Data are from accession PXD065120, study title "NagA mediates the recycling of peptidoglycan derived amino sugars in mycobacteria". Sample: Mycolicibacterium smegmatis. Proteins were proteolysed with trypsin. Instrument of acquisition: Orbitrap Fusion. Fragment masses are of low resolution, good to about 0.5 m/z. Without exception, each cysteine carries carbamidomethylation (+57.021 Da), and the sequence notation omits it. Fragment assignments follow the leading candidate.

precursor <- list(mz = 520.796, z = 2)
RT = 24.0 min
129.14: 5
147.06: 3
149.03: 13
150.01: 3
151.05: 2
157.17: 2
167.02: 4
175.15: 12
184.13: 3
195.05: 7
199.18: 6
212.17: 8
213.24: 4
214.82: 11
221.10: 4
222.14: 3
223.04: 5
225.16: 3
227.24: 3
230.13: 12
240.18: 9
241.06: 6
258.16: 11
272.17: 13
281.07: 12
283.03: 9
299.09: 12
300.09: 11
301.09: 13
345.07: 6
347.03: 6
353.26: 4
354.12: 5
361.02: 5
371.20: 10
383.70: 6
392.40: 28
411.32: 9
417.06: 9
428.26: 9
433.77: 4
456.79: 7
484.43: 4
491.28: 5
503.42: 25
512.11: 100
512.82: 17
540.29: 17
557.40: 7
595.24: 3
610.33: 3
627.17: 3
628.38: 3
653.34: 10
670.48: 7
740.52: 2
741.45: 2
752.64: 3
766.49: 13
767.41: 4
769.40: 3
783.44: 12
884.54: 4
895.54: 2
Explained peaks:
175.15	y1
272.17	y2
428.26	y3
557.40	y4
670.48	y5
783.44	y6
392.40	y6++
456.79	y7++
258.16	b2
371.20	b3
769.40	b6
157.17	y1-H2O
411.32	y3-NH3
540.29	y4-NH3
653.34	y5-NH3
766.49	y6-NH3
895.54	y7-NH3
240.18	b2-H2O
353.26	b3-H2O
354.12	b3-NH3
595.24	b5-H2O
230.13	a2
512.11	prec-H2O++
767.41	y6-NH3 isotope
Interpretation: QELIERPR, probability 99%
Mods: none
Monoisotopic mass: 1039.5774 Da
Explained intensity: 55%
Backbone bonds with an ion: 7 of 7
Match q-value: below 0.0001
Protein's organism: Mycolicibacterium smegmatis
Measured neutral mass: 1039.577 Da
Order not shown by the fragments: none